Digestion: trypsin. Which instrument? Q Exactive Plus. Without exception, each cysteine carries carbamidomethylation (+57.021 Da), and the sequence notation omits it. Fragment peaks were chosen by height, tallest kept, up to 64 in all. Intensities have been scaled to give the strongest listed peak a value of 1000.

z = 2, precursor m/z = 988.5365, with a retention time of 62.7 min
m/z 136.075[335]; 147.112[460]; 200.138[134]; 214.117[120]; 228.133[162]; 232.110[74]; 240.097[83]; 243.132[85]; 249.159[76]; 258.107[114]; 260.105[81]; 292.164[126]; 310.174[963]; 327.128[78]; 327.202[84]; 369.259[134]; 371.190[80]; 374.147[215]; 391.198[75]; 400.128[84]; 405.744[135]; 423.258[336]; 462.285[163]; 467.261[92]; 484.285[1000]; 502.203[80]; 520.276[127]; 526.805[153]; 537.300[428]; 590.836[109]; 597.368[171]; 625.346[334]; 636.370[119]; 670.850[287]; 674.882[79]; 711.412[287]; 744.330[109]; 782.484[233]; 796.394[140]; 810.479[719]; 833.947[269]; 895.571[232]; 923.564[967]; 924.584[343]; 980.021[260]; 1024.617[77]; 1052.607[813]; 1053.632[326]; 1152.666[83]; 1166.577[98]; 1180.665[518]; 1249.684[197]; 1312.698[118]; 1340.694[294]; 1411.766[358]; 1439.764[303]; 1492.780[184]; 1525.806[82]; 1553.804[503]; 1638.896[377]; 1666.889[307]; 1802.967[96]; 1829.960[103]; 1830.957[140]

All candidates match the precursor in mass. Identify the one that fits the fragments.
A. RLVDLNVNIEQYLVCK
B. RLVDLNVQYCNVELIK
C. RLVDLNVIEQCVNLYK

RLVDLNVIEQCVNLYK, listed as C.

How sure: firm, 99%
Fragment annotation: 136.075 = imm. Y | 147.112 = y1 | 200.138 = int(LN-28) | 214.117 = int(NV) | 228.133 = int(LN) | 232.110 = int(CV-28) | 240.097 = int(EQ-18) | 243.132 = int(IE) | 258.107 = int(EQ) | 260.105 = int(CV) | 292.164 = y2-18 | 310.174 = y2 | 327.202 = int(LNV) | 369.259 = b3 | 371.190 = int(IEQ) | 374.147 = int(CVN) | 391.198 = int(NLY) | 423.258 = y3 | 462.285 = b8^2 | 467.261 = b4-17 | 484.285 = b4 | 502.203 = int(QCVN) | 520.276 = y4-17 | 526.805 = b9^2 | 537.300 = y4 | 590.836 = b10^2 | 597.368 = b5 | 636.370 = y5 | 670.850 = b11^2 | 711.412 = b6 | 782.484 = a7 | 796.394 = y6 | 810.479 = b7 | 833.947 = b14^2 | 895.571 = a8 | 923.564 = b8 | 980.021 = parent-17^2 | 1024.617 = a9 | 1052.607 = b9 | 1152.666 = a10 | 1166.577 = y9 | 1180.665 = b10 | 1312.698 = a11 | 1340.694 = b11 | 1411.766 = a12 | 1439.764 = b12 | 1492.780 = y12 | 1525.806 = a13 | 1553.804 = b13 | 1638.896 = a14 | 1666.889 = b14 | 1829.960 = b15 | 1830.957 = b15 isotope